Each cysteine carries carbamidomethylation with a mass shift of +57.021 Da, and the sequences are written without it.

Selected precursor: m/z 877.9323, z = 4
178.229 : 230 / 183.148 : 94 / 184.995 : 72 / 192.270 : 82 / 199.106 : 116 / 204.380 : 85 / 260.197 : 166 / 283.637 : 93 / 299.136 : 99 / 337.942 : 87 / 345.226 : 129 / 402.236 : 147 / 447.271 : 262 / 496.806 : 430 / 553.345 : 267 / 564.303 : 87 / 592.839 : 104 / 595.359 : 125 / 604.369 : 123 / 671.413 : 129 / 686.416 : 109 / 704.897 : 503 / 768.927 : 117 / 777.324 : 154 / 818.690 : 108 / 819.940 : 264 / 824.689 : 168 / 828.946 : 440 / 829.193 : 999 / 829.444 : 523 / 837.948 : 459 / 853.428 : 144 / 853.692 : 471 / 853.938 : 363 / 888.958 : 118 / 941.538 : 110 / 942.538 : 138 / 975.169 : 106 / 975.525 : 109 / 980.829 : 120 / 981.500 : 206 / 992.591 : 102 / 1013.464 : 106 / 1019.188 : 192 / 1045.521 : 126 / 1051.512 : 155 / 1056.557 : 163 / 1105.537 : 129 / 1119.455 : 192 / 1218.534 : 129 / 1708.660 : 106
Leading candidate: RRPTPATLVLTSDQS(+79.97)S(+79.97)PEIDEDRIPNSLLK
Assignment confidence: 0.90
Elemental formula: C143H244N42O56P2 | Calculated mass: 3507.7012 Da | Precursor error: -0.3 ppm | Share of listed intensity explained: 31% | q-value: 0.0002 | Protein match: Protein phosphatase 1 regulatory subunit 1A (Ppp1r1a, Q9ERT9) | Location: 32-61 | Organism: Mus musculus | Order taken from the database: R1-L8, T11-D13, P17-I19, D22-I24, P25-L28, L29-K30
Peak labels: y2 260.197, internal PNS 299.136, b8(2+) 447.271, b9(2+) 496.806, b10(2+) 553.345, y10(2+) 592.839, b11-NH3(2+) 595.359, y6 671.413, b13(2+) 704.897, b14(2+) 768.927, b21(3+) 818.690, y14(2+) 819.940, prec-H3PO4(4+) 853.428, b9 992.591, b19(2+) 1105.537, b21-H2O(2+) 1218.534

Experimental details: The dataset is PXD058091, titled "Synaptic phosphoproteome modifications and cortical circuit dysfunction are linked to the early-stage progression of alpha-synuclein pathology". The sample is from Mus musculus. Sample details: strain: C57; material: sensorimotor cortex homogenate; treatment: alpha-synuclein preformed fibrils; time: 3 months post-injection; extract: phosphopeptide enrichment (PolyMAC). The digesting enzyme was trypsin. Spectra were acquired by HCD fragmentation; the instrument was Orbitrap Fusion Lumos.